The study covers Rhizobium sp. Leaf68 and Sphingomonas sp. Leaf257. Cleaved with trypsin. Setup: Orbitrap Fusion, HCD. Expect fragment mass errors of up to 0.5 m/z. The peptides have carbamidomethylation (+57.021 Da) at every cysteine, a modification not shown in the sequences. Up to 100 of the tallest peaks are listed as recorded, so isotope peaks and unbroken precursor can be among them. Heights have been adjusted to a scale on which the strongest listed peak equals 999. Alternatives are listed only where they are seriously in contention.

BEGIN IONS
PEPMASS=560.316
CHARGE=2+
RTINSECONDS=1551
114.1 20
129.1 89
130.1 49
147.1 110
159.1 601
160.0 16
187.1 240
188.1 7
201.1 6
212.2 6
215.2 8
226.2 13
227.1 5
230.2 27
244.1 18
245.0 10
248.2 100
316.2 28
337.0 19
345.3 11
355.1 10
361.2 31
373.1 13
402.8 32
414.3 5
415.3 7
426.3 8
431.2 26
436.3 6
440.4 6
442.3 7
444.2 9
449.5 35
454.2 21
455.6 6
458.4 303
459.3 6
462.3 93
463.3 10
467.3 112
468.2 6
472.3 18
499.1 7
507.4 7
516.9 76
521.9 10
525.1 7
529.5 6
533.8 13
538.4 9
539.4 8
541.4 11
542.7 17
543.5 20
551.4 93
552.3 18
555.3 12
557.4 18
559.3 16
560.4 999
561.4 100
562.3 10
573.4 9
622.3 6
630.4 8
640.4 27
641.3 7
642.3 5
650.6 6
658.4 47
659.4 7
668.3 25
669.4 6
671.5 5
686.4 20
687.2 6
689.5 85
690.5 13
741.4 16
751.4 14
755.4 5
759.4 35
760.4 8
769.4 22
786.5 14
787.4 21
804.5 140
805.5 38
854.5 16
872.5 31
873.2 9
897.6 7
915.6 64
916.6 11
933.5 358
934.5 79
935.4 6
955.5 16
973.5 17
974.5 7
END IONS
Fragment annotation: 147.1 is y(1); 248.2 is y(2); 361.2 is y(3); 462.3 is y(4); 689.5 is y(6); 804.5 is y(7); 402.8 is y(7)(2+); 933.5 is y(8); 467.3 is y(8)(2+); 516.9 is y(9)(2+); 187.1 is b(2); 316.2 is b(3); 431.2 is b(4); 658.4 is b(6); 759.4 is b(7); 872.5 is b(8); 973.5 is b(9); 129.1 is y(1)-H2O; 230.2 is y(2)-H2O; 786.5 is y(7)-H2O; 787.4 is y(7)-NH3; 915.6 is y(8)-H2O; 458.4 is y(8)-H2O(2+); 640.4 is b(6)-H2O; 741.4 is b(7)-H2O; 854.5 is b(8)-H2O; 955.5 is b(9)-H2O; 159.1 is a(2); 551.4 is p-H2O(2+); 463.3 is y(4) M+1; 659.4 is b(6) M+1; 690.5 is y(6) M+1; 760.4 is b(7) M+1; 805.5 is y(7) M+1; 916.6 is y(8)-H2O M+1; 934.5 is y(8) M+1; 974.5 is b(9) M+1
Proposed peptide: SVEDKVTLTK
Estimated confidence: 99%
Next best: nothing close
Modifications: none; Monoisotopic mass: 1118.6183 Da; Intensity explained: 63%; Bonds covered: 8 of 9; Precursor neutral mass: 1118.617 Da; Order taken from the database: K5-V6